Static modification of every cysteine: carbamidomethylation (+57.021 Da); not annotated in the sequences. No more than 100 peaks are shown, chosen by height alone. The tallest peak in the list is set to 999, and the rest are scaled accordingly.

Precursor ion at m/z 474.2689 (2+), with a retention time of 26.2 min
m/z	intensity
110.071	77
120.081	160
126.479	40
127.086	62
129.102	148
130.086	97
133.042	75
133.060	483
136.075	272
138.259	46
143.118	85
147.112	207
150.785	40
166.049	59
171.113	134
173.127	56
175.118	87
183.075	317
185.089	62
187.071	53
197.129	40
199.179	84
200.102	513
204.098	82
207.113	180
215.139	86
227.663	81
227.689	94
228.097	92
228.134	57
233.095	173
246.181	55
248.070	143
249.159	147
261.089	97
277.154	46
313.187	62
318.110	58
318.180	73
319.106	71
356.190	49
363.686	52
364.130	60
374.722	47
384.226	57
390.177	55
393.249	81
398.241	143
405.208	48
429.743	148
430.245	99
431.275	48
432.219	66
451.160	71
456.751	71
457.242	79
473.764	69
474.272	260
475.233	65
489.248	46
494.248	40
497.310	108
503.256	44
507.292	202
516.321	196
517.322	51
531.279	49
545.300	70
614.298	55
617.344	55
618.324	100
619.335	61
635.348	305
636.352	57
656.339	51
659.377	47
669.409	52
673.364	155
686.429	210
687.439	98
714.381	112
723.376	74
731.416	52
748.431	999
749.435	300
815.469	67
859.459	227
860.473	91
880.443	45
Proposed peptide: AQLQNFVK
Probability correct: 99%
Alternatives: none
Modifications: none; Molecular formula: C43H70N12O12; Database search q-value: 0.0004; Neutral mass: 946.523 Da
Fragment ions: 120.081 immonium F, 129.102 y1-H2O+, 130.086 y1-NH3+, 147.112 y1+, 183.075 b2-NH3+, 200.102 b2+, 246.181 y2+, 313.187 b3+, 318.180 y5++, 356.190 int LQN, 374.722 y6++, 390.177 int QNF, 393.249 y3+, 474.272 precursor++, 489.248 int QNFV, 507.292 y4+, 618.324 y5-NH3+, 635.348 y5+, 636.352 y5+ 13C, 731.416 y6-NH3+, 748.431 y6+, 749.435 y6+ 13C, 859.459 y7-NH3+

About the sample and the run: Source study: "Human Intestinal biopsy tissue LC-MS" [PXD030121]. The sample comes from Homo sapiens. The sample was digested using trypsin. Tandem mass spectra were obtained on Orbitrap Exploris 480 by means of HCD fragmentation.